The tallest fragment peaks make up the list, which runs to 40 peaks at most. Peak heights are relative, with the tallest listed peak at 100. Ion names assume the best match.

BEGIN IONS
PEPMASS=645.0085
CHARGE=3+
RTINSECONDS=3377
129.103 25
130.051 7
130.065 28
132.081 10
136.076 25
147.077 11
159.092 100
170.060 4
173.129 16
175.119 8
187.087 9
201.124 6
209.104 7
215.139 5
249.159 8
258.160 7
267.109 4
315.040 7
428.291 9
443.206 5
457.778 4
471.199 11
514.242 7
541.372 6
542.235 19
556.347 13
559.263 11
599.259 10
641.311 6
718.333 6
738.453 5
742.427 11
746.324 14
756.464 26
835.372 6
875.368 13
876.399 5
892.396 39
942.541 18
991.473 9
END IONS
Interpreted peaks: y1 147.077, y5 559.263, y7 835.372, y8 892.396, y9 991.473, b2 201.124, b4 428.291, b5 541.372, b8 756.464, b9 942.541, y1-NH3 130.051, y5-NH3 542.235, y8-NH3 875.368, b8-H2O 738.453, a2 173.129, HA internal 209.104, EH internal 267.109, GFEH internal 471.199, imm. W 159.092
Call: SLKVLSGAWVGFEHAGFQ
Probability correct: 99%
Mods: none
Elemental formula: C91H133N23O24
Theoretical neutral mass: 1931.9894 Da
Error: +7.4 ppm
Species: Homo sapiens
Observed mass: 1932.004 Da
Cleavage: one end was not made by the enzyme
Order taken from the database: S1-L2, K3-V4, S6-A8, F12-E13, H14-F17

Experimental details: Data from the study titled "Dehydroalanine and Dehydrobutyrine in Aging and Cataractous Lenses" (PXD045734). The sample originates from Homo sapiens. Recorded for this sample: material: lens fiber cells; extract: urea-insoluble fraction; lens region: outer nucleus. Protease for the digest: trypsin. Fragmentation was carried out by HCD, with Q Exactive as the instrument.